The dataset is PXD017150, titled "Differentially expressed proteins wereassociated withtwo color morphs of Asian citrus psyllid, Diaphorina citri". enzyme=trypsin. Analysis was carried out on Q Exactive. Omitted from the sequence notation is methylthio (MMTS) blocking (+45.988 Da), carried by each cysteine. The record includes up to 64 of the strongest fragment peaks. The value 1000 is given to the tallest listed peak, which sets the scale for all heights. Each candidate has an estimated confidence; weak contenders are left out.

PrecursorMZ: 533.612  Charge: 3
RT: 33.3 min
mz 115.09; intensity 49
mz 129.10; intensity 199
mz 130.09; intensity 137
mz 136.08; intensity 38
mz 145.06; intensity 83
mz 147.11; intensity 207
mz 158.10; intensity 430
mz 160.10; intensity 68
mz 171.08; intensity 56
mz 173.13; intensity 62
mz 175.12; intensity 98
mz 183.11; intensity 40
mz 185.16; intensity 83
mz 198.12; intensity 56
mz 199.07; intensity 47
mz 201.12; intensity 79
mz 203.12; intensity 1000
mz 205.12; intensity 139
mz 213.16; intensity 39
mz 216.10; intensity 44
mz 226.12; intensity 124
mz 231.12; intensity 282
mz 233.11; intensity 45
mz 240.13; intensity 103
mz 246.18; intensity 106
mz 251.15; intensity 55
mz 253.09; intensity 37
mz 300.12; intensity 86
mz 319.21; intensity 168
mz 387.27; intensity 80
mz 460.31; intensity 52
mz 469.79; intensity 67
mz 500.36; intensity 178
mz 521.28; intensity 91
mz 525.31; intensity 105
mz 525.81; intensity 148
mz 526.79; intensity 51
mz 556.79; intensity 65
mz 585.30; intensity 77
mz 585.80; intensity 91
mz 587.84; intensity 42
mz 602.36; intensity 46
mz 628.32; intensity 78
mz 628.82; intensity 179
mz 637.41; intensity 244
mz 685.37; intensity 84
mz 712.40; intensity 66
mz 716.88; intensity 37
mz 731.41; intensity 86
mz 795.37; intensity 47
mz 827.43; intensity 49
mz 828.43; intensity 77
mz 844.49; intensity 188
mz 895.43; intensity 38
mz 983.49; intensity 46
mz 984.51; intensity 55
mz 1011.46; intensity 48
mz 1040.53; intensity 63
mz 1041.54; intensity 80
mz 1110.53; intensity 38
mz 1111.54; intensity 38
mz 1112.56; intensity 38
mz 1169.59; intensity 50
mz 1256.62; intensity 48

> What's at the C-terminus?
Lysine, K.

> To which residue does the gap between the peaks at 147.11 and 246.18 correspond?
The spacing comes out at 99.07. That corresponds to valine (V), residue mass 99.07.

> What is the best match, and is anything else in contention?
MVLSGAGGVDHDTLVK
How sure: 0.99
Next best: nothing close

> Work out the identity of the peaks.
129.10 -> y1-H2O, 130.09 -> y1-NH3, 147.11 -> y1, 203.12 -> a2, 216.10 -> internal SGA, 231.12 -> b2, 246.18 -> y2, 460.31 -> y4, 628.32 -> y13^2, 712.40 -> y6, 827.43 -> y7, 1040.53 -> y10